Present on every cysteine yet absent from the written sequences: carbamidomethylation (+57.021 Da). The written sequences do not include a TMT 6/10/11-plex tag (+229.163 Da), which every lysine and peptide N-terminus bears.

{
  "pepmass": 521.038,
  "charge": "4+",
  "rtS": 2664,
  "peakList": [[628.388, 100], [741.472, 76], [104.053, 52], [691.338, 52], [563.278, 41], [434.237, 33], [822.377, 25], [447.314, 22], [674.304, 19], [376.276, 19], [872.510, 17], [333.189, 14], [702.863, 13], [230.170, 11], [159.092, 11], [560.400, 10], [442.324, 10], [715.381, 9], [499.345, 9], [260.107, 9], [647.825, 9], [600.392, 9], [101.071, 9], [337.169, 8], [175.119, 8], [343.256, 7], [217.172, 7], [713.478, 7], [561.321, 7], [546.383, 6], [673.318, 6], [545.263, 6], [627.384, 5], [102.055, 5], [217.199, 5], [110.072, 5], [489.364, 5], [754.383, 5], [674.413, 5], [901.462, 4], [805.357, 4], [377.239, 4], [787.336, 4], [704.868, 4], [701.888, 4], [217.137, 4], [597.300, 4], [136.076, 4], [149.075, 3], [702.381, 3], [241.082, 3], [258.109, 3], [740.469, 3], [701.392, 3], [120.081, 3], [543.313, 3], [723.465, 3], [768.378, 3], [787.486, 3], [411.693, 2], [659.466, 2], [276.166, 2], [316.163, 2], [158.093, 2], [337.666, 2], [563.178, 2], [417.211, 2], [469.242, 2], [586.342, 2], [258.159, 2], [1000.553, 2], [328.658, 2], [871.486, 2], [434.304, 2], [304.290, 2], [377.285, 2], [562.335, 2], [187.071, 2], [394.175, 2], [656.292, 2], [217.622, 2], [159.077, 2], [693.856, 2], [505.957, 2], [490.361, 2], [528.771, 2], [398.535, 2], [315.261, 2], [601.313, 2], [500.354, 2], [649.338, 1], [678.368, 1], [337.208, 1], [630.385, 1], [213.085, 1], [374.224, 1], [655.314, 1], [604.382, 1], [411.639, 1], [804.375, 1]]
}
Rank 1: FPSLLTHNENMVAK plus a sodium ion in place of a proton (+21.982 Da), site not determined
Reliability: probable
Protein: Large ribosomal subunit protein uL1 (Rpl10a, P62907)
Location: 134-147
Organism: Rattus norvegicus
Neutral mass: 2080.123 Da
Peaks accounted for: 104.053 -> imm M | 110.072 -> imm H | 120.081 -> imm F | 230.170 -> intact tag | 376.276 -> y1 | 377.239 -> b1 | 398.535 -> y8³⁺ | 447.314 -> y2 | 528.771 -> y7²⁺ | 543.313 -> b3-H2O | 546.383 -> y3 | 561.321 -> b3 | 597.300 -> y8²⁺ | 647.825 -> y9²⁺ | 674.413 -> b4 | 693.856 -> b10-H2O²⁺ | 702.863 -> b10²⁺ | 768.378 -> b11²⁺ | 787.486 -> b5

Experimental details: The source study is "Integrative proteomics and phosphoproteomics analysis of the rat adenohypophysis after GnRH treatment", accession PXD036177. The analysed material came from Rattus norvegicus. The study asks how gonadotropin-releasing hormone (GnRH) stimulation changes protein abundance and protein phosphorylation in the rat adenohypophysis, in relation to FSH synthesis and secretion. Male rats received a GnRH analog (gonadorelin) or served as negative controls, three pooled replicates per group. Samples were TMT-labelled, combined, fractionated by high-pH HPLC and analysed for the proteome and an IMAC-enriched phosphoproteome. Experimental condition: material: adenohypophysis; multiplexed conditions: negative control and GnRH (gonadorelin) treated. Peptides were produced with trypsin as the protease. MS2 spectra: HCD, acquired on Q Exactive HF.